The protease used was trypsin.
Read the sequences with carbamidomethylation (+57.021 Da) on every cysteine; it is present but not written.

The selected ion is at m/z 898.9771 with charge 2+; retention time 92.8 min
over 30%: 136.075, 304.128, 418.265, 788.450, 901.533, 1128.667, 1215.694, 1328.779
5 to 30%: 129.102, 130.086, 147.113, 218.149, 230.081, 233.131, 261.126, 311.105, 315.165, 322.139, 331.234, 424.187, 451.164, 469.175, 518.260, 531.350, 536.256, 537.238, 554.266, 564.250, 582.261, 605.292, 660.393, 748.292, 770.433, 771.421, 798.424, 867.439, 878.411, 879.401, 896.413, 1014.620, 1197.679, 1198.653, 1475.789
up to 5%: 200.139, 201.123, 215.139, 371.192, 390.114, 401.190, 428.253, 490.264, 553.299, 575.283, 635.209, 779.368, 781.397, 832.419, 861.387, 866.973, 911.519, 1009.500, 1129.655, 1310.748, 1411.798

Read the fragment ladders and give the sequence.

Precursor m/z = 898.9771, charge = 2+, neutral mass = 1795.940 Da.

y ladder as read from the C-terminus, with water plus a proton (19.018) as the base:
y1 147.113: +128.095 = K
y2 218.149: +71.036 = A
y3 331.234: +113.085 = L/I
y4 418.265: +87.031 = S
y5 531.350: +113.085 = L/I
y6 660.393: +129.043 = E
y7 788.450: +128.057 = Q
y8 901.533: +113.083 = L/I
y9 1014.620: +113.087 = L/I
y10 1128.667: +114.047 = N
y11 1215.694: +87.027 = S
y12 1328.779: +113.085 = L/I
Remainder from the last y ion to MH+: 468.17 = residues left unassigned

The b-ion series, read from the N-terminus, with a start of 1.007 (one proton):
b ion 322.139: +321.132 = residues left unassigned
b ion 469.175: +147.036 = M(+15.99)
b ion 582.261: +113.086 = L/I
b ion 896.413: +314.152 = a gap consistent with Q + W
b ion 1009.500: +113.087 = L/I

These steps get as far as [321.132 Da]M[+15.9949]LSNLLQELSLAK, leaving the gaps open. Read L as L or I.

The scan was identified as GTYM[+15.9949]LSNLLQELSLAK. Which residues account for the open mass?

Gap 321.132 -> GTY (321.132)
Total: 1795.939 Da calculated, 1795.940 Da from the precursor.

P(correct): 0.99
Fragment matches: 147.113: y_1, 218.149: y_2, 331.234: y_3, 418.265: y_4, 531.350: y_5, 660.393: y_6, 788.450: y_7, 901.533: y_8, 1014.620: y_9, 1128.667: y_10, 1215.694: y_11, 1328.779: y_12, 322.139: b_3, 469.175: b_4, 582.261: b_5, 896.413: b_8, 1009.500: b_9, 129.102: y_1-H2O, 130.086: y_1-NH3, 200.139: y_2-H2O, 201.123: y_2-NH3, 770.433: y_7-H2O, 771.421: y_7-NH3, 1197.679: y_11-H2O, 304.128: b_3-H2O, 451.164: b_4-H2O, 518.260: b_5-CH4SO, 564.250: b_5-H2O, 605.292: b_6-CH4SO, 832.419: b_8-CH4SO, 878.411: b_8-H2O, 554.266: a_5, 866.973: precursor-CH4SO++, 233.131: int(M[+15.9949]L-CO), 261.126: int(M[+15.9949]L), 311.105: int(YM[+15.9949]), 315.165: int(LSN), 371.192: int(LQE), 424.187: int(YM[+15.9949]L), 428.253: int(LSNL), 136.075: imm Y